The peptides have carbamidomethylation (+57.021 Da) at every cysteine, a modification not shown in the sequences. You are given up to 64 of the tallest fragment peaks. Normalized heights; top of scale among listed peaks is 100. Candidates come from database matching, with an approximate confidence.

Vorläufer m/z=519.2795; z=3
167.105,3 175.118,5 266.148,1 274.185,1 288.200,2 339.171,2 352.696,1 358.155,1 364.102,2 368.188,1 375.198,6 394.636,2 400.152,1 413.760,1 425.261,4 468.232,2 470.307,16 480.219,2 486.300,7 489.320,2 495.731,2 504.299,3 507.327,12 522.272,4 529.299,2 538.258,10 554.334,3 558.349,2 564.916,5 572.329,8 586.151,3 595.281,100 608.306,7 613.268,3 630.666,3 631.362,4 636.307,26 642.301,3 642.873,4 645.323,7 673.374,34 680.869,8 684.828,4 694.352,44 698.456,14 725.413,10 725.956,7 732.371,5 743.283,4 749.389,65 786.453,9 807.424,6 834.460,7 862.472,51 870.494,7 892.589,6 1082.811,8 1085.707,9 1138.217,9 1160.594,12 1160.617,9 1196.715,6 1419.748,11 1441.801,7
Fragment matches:
175.118 → y1
375.198 → y3
480.219 → b4
538.258 → y4
595.281 → y5
636.307 → b6
694.352 → y6
732.371 → b7-NH3
749.389 → b7
807.424 → y7
862.472 → b8
Shortlist:
  NLDHGVLLVGYAER - confident
Formula: C69H110N20O21; Error: +0.8 ppm; Bonds covered: 8 of 13; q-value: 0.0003; Source protein: Uncharacterized protein (LOC112290341, A9S6L4); Residues: 303-316; Organism: Physcomitrium patens

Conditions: Sample source (organism): Physcomitrium patens. Proteins were cut into peptides with trypsin. What were the spectra measured on? LTQ Orbitrap Velos.